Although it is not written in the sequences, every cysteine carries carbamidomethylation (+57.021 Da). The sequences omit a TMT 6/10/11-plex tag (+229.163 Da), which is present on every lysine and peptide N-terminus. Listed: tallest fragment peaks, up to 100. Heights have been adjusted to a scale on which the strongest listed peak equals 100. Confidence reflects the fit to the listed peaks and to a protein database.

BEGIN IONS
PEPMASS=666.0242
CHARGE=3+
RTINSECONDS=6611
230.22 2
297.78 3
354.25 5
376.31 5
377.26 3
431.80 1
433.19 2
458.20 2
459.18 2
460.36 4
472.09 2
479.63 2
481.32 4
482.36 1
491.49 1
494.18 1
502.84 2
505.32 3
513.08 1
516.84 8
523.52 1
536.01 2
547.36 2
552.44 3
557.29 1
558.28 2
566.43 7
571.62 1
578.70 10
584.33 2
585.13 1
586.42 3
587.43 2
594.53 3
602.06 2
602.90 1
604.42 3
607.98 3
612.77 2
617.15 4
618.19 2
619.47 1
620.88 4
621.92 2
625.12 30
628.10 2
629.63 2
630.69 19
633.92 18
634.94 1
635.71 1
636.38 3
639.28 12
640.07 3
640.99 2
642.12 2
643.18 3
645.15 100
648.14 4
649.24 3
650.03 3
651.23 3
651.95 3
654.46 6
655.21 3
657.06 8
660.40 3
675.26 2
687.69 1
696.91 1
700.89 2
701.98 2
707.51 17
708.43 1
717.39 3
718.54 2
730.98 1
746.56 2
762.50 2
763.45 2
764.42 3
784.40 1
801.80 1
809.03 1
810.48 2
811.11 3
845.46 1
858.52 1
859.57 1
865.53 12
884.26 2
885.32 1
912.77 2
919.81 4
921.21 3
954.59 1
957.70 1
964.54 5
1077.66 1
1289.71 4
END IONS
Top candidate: NHLLPDIVTCVQS(+27.99)SR
How sure: 45%
Not ruled out: NHLLPDIVTCVQSS(+27.99)R (45%)
Too few site-determining ions to place the modification firmly.
Protein match: Cancer-related nucleoside-triphosphatase (NTPCR, Q9BSD7)
Species: Homo sapiens
Observed mass: 1995.051 Da
Peak annotations under the best match:
505.32,y4
604.42,y5
764.42,y6
865.53,y7
433.19,y7++
964.54,y8
1289.71,y11
645.15,y11++
701.98,y12++
481.32,b2
594.53,b3
297.78,b3++
707.51,b4
460.36,b6++
516.84,b7++
617.15,b9++
746.56,b11++
586.42,y5-H2O
482.36,b2 isotope
708.43,b4 isotope

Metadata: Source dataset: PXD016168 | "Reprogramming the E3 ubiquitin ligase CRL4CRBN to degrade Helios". Material from Homo sapiens was analysed. The sample: run type: fraction series; strain: Jurkat; material: cells; health: T-cell acute lymphoblastic leukemia cell line; time: 4 hours; tmt channels: vehicle (DMSO) x3, ALV1 1 µM, ALV2 1 µM; fraction: 18. The digestion used trypsin. Which instrument and fragmentation? Orbitrap Fusion Lumos and CID. Expect fragment mass errors of up to 0.5 m/z.